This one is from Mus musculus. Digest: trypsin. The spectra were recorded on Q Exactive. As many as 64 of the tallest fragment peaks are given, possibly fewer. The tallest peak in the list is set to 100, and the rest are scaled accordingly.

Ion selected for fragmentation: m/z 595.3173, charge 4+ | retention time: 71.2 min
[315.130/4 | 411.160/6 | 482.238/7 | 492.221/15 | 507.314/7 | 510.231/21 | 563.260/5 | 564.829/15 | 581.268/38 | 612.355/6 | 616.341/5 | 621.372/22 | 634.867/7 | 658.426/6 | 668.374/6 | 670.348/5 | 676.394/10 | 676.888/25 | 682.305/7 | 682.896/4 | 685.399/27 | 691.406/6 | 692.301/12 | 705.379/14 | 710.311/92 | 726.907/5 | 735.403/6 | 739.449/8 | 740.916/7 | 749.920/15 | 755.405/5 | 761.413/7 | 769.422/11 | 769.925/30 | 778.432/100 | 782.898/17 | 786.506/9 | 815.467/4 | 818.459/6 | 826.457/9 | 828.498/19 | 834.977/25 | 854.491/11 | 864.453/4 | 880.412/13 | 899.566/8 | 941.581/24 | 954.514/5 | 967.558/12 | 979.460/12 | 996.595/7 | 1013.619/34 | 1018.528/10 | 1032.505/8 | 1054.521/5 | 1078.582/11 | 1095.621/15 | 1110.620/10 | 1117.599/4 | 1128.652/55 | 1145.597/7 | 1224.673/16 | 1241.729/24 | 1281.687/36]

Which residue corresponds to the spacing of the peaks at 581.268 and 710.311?
Peak-to-peak difference 129.043; matches glutamate (E), residue mass 129.043.

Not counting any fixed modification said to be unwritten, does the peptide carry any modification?
No reportable modification.

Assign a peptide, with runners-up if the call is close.
HADSVAELGEQIDNLQRVKQK
Est. probability: 99%

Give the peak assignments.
{"315.130": "GEQ internal", "411.160": "b4", "482.238": "a5", "492.221": "b5-H2O", "507.314": "y8²⁺", "510.231": "b5", "563.260": "b6-H2O", "564.829": "y9²⁺", "581.268": "b6", "612.355": "y10-H2O²⁺", "621.372": "y10²⁺", "658.426": "y5", "676.394": "y11-H2O²⁺", "676.888": "y11-NH3²⁺", "685.399": "y11²⁺", "692.301": "b7-H2O", "710.311": "b7", "740.916": "y12-H2O²⁺", "749.920": "y12²⁺", "769.422": "y13-H2O²⁺", "769.925": "y13-NH3²⁺", "778.432": "y13²⁺", "786.506": "y6", "826.457": "y14-NH3²⁺", "834.977": "y14²⁺", "880.412": "b9", "899.566": "y7", "996.595": "y8-NH3", "1013.619": "y8", "1128.652": "y9", "1241.729": "y10"}

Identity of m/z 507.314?
Ion: y8²⁺. m/z: 507.314. Corresponds to the last 8 residues (NLQRVKQK), charge 2+.

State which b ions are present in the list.
b4, b5, b6, b7 and b9.

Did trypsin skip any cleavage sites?
The peptide has 2, after R17 and K19.